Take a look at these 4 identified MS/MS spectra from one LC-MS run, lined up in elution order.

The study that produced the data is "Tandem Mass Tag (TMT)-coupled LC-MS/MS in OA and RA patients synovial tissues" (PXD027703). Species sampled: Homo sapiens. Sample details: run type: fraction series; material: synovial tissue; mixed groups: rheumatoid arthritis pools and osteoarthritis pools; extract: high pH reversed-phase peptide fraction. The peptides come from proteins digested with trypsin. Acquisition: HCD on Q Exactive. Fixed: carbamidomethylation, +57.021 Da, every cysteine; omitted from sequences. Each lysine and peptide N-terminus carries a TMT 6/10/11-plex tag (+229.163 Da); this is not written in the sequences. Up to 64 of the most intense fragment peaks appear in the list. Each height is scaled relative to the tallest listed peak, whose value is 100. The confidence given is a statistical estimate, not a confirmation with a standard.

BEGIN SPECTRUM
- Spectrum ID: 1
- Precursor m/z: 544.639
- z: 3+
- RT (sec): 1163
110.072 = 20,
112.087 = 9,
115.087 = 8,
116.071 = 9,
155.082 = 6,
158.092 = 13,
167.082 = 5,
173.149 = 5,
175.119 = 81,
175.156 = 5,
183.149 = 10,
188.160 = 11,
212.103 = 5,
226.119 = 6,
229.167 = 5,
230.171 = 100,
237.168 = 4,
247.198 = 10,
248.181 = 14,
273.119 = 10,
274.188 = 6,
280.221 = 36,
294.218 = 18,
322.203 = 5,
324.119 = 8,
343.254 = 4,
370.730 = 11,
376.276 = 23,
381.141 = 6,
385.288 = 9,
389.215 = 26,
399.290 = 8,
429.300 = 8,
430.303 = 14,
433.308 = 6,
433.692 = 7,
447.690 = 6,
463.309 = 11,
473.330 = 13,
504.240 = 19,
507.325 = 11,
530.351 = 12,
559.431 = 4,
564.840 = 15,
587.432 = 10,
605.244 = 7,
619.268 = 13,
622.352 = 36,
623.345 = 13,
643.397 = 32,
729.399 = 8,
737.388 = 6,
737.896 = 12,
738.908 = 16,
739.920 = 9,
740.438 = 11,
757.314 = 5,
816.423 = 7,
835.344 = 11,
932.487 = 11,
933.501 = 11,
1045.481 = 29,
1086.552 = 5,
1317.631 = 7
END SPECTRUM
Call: KPITDDDVDR
Certainty: 99%
Also possible: none
Marked peaks: whole tag 230.171 | y1 175.119 | b7++ 622.352 | y9 1045.481 | y3 389.215 | y4 504.240 | b1++ 294.218 | b6++ 564.840 | y5 619.268 | y1-NH3 158.092 | b5++ 507.325 | y7 835.344 | y2-NH3 273.119 | b1 587.432 | imm(R-NH3) 112.087 | b9++ 729.399 | b3++ 399.290 | a1 559.431

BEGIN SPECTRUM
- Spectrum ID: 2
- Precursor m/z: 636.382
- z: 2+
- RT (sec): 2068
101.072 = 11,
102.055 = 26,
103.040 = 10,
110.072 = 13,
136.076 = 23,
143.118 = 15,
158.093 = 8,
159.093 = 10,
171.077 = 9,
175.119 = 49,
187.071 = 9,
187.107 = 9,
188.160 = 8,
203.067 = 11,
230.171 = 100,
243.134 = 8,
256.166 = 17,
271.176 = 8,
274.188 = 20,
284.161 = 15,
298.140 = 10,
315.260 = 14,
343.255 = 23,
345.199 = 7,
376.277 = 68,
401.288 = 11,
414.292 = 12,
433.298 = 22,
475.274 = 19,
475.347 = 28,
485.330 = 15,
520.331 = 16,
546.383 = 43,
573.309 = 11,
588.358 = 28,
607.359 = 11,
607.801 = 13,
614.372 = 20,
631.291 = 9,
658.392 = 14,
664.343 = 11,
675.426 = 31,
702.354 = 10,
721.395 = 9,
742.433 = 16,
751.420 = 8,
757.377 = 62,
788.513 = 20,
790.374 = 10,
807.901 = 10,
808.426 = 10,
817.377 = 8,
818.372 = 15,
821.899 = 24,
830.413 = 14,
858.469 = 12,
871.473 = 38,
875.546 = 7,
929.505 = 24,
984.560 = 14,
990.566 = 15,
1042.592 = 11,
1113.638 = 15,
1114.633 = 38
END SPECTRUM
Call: LAAEQELIR
Certainty: 99%
Also possible: none
Marked peaks: whole tag 230.171 | y1 175.119 | b6 871.473 | imm(E) 102.055 | y8 929.505 | b1 343.255 | b4 614.372 | b5 742.433 | b3 485.330 | b7 984.560 | a1 315.260 | y5 658.392 | y7 858.469 | b2 414.292 | y3 401.288 | imm(Q) 101.072 | y1-NH3 158.093 | y2-NH3 271.176

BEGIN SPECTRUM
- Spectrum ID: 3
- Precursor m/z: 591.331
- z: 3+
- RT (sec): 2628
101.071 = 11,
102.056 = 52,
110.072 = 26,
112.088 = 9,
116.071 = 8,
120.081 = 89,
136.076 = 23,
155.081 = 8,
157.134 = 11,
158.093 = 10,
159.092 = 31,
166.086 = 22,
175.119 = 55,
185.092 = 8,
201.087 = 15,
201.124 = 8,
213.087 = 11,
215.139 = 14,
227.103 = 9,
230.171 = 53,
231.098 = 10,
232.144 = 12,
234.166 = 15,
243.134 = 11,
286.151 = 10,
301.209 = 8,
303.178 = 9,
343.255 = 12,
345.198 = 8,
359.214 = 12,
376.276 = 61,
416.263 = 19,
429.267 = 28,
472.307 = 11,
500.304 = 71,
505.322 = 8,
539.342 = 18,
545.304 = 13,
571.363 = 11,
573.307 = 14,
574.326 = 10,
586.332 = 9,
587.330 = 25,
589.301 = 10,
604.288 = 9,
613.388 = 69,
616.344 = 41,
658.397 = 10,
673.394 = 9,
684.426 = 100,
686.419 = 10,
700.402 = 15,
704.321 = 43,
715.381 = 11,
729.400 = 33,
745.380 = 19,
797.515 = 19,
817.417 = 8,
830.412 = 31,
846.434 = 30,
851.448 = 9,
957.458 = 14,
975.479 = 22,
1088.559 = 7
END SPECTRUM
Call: AQALAIETEAELQR
Certainty: 99%
Also possible: none
Marked peaks: b5 684.426 | b3 500.304 | b4 613.388 | y1 175.119 | whole tag 230.171 | imm(E) 102.056 | y5 616.344 | y7 846.434 | b2 429.267 | y8 975.479 | y6 745.380 | y3 416.263 | b6 797.515 | y8-H2O 957.458 | y4 545.304 | a3 472.307 | imm(Q) 101.071 | y1-NH3 158.093 | y2-NH3 286.151 | y2 303.178 | imm(R-NH3) 112.088 | b1 301.209 | y9 1088.559

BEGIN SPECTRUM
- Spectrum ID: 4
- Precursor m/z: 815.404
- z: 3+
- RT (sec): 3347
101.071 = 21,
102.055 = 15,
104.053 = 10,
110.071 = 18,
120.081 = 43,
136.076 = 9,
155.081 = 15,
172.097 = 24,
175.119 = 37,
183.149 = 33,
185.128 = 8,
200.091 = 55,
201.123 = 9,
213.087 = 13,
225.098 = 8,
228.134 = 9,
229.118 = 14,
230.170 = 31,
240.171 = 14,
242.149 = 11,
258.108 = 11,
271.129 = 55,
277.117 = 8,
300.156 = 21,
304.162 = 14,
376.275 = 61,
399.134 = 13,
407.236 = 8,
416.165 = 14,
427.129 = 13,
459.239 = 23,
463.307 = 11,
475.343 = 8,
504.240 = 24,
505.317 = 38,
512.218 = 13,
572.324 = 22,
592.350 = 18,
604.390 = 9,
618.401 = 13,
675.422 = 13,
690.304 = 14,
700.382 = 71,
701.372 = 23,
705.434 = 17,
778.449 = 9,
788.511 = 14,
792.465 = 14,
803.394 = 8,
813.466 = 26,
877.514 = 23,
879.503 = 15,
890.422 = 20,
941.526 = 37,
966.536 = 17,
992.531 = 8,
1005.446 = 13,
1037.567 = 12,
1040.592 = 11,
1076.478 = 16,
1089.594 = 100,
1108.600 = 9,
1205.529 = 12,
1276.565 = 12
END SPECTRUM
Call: NDLQLQVQAEADSLADAEER
Certainty: 90%
Also possible: none
Marked peaks: b4 700.382 | y1 175.119 | b6 941.526 | whole tag 230.170 | b5 813.466 | y4 504.240 | b2 459.239 | b3 572.324 | imm(Q) 101.071 | LAD internal 300.156 | y8 890.422 | y10 1076.478 | imm(E) 102.055 | y2 304.162 | y6 690.304 | y9 1005.446 | y11 1205.529 | y12 1276.565 | b7 1040.592 | ADA internal 258.108 | y7 803.394